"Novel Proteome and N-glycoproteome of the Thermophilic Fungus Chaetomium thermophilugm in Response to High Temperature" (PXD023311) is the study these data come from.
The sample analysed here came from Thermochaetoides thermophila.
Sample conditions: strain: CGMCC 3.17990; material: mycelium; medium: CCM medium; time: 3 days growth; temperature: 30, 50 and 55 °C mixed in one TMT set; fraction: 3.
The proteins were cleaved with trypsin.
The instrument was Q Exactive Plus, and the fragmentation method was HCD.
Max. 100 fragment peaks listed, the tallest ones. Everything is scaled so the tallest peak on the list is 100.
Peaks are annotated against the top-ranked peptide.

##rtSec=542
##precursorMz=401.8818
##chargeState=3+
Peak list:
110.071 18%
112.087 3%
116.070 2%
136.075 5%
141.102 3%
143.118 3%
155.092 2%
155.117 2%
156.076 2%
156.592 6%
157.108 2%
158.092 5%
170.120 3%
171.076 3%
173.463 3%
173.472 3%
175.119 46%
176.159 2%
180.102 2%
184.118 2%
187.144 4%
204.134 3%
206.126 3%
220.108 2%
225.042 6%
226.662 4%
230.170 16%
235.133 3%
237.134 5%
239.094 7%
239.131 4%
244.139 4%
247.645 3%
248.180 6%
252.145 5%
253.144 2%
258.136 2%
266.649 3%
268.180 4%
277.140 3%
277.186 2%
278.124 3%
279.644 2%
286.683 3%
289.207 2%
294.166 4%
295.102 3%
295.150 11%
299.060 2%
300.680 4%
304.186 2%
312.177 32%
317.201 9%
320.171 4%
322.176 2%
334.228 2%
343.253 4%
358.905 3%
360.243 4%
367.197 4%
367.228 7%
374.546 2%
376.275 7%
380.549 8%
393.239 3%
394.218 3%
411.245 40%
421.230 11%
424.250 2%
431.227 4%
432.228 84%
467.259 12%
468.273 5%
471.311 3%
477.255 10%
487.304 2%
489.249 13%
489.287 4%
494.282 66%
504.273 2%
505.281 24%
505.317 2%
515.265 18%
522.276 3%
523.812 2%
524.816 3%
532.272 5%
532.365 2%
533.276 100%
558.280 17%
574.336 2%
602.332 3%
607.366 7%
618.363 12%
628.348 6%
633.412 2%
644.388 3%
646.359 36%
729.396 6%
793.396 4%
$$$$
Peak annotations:
Imm-H 110.071
Imm-R-NH3 112.087
y2²⁺ 156.592
y1-H2O 157.108
y1-NH3 158.092
y1 175.119
y3²⁺ 206.126
cleaved tag 230.170
int. VH 237.134
y4-CH4SO²⁺ 247.645
y4²⁺ 279.644
a1 289.207
y2-H2O 294.166
y2-NH3 295.150
y2 312.177
b1 317.201
precursor-CH4SO³⁺ 380.549
y3-NH3 394.218
y3 411.245
b2 432.228
y4-CH4SO 494.282
a3 505.281
b7²⁺ 515.265
b3 533.276
y4 558.280
y5-CH4SO 607.366
a4 618.363
b4-H2O 628.348
b4 646.359
b5-CH4SO 729.396
b5 793.396
Candidate sequences:
1. [TMT6plex]-SDTLM[Oxidation]VHR (99%)
Formula: C47[13C]4H87N14[15N]O16S; Bond coverage: 7 of 7; Protein: Uncharacterized protein (CTHT_0052320, G0SDM6); Location: 98-105; Observed mass: 1202.624 Da; Order taken from the database: none